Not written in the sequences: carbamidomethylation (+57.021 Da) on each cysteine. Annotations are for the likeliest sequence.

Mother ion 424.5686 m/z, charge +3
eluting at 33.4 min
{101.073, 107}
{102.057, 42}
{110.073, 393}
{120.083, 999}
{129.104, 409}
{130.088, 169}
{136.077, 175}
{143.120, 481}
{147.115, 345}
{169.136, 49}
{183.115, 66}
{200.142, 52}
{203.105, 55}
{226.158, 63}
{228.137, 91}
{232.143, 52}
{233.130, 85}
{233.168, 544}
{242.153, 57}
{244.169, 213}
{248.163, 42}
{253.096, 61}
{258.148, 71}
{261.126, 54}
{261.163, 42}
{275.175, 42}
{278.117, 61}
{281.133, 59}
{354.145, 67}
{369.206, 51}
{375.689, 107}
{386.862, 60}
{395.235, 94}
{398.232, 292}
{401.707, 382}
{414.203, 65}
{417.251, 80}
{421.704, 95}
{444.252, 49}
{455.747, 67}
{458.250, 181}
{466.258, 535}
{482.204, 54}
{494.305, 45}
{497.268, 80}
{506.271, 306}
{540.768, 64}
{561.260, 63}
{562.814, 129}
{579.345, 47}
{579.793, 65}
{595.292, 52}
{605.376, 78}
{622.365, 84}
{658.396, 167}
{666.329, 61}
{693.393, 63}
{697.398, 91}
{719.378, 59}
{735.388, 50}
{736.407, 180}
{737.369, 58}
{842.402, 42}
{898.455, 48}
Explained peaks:
147.115 → y1 +K
275.175 → y2 +Q
417.251 → y4 +AA
658.396 → y7 +GAI
398.232 → y8++ +H
455.747 → y9++ +D
506.271 → y10++ +T
562.814 → y11++ +I
261.163 → b2 +FI
129.104 → y1-H2O
130.088 → y1-NH3
258.148 → y2-NH3
497.268 → y10-H2O++
233.168 → a2
242.153 → internal GAI
253.096 → internal DH
354.145 → internal TDH
101.073 → Imm-Q
110.073 → Imm-H
120.083 → Imm-F
What it could be:
  FITDHGAIAAQK (prob. 0.99)
Modified residues: none | Molecular formula: C57H90N16O17 | Share of listed intensity explained: 50% | Bonds covered: 8 of 11 | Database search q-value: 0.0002 | Source protein: Methionine aminopeptidase (map, A0AAW9JYD3) | Protein positions: 47-58 | Observed mass: 1270.684 Da | Residues the ladder does not order: G6-I8

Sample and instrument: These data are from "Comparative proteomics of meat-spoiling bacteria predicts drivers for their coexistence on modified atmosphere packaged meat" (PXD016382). Sample details: material: bacterial cells; medium: meat simulation medium; time: exponential growth phase. Digestion enzyme: trypsin. Instrument: Q Exactive HF-X, HCD.